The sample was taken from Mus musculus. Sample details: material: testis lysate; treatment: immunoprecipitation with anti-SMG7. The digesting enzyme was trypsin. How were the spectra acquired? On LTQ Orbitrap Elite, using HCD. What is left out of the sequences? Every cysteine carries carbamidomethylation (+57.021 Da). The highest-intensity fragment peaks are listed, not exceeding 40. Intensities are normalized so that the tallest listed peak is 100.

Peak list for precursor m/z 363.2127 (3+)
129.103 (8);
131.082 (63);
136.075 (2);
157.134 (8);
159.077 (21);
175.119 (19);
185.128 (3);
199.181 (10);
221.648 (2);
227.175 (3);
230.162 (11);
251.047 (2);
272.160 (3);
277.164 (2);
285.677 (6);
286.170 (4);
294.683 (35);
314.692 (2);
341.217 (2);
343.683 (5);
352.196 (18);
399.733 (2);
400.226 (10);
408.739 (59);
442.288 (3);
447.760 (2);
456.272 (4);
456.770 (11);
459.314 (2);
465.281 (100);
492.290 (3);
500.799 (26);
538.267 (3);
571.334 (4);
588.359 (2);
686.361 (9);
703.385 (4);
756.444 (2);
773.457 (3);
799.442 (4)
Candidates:
- SALLDEKRR (0.99)
PTMs: none | Formula: C45H82N16O15 | Calculated monoisotopic mass: 1086.6146 Da | Matched intensity: 94% | Cleavages seen: 7 of 8 | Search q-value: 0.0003 | Protein match: Myosin-10 (Myh10, Q61879) | Residues: 1725-1733 | Organism: Mus musculus
Marked peaks:
- a2, 131.08
- int AL-CO, 157.13
- b2, 159.08
- y1, 175.12
- int AL, 185.13
- int LL-CO, 199.18
- y3-NH3++, 221.65
- int LL, 227.18
- y3++, 230.16
- b3, 272.16
- y4-H2O++, 285.68
- y4-NH3++, 286.17
- y4++, 294.68
- y5-NH3++, 343.68
- y5++, 352.20
- y6-H2O++, 399.73
- y6-NH3++, 400.23
- y6++, 408.74
- y3-NH3, 442.29
- y7-H2O++, 456.27
- y7-NH3++, 456.77
- y3, 459.31
- y7++, 465.28
- y8-NH3++, 492.29
- y8++, 500.80
- y4-NH3, 571.33
- y4, 588.36
- y5-NH3, 686.36
- y5, 703.39
- y6-NH3, 799.44